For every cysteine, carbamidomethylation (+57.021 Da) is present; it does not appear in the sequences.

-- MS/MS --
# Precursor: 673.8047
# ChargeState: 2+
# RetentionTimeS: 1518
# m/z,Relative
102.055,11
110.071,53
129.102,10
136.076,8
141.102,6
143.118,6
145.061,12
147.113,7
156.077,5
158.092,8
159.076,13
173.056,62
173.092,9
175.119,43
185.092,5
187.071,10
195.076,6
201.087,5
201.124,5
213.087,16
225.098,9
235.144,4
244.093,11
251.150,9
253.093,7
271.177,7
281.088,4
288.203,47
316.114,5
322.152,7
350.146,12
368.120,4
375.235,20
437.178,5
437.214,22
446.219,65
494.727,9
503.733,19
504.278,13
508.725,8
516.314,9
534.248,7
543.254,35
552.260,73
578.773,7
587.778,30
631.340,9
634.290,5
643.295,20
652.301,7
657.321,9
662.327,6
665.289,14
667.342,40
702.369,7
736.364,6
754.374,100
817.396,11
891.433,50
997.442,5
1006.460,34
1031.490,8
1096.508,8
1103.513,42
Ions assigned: 102.055 [imm E] | 110.071 [imm H] | 136.076 [imm Y] | 145.061 [a1] | 158.092 [y1-NH3] | 173.056 [b1] | 175.119 [y1] | 185.092 [internal PD-CO] | 201.124 [internal SL] | 213.087 [internal PD] | 225.098 [internal HS] | 244.093 [b2] | 253.093 [internal DH] | 271.177 [y2-NH3] | 288.203 [y2] | 350.146 [internal PDH] | 375.235 [y3] | 437.178 [internal PDHS] | 437.214 [y7-H2O++] | 446.219 [y7++] | 494.727 [y8-H2O++] | 503.733 [y8++] | 504.278 [y4] | 543.254 [y9-H2O++] | 552.260 [y9++] | 578.773 [y10-H2O++] | 587.778 [y10++] | 665.289 [prec-NH3++] | 667.342 [y5] | 736.364 [y6-H2O] | 754.374 [y6] | 891.433 [y7] | 1006.460 [y8] | 1103.513 [y9]
Interpretation: [Carbamyl]-EAPDHSYESLR - secure
Calculated mass: 1345.5899 Da
Precursor error: +3.7 ppm
Cleavages seen: 10 of 10
Organism: Homo sapiens
Precursor neutral mass: 1345.595 Da
Residues the ladder does not order: none

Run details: Sample: Homo sapiens. Experimental condition: clinical group: histologically normal; time: adult; material: kidney; extract: basic reversed-phase peptide fractionation; method: basic reversed-phase fractionation, LTQ Orbitrap Velos; fraction: 04. Fragmentation type: HCD.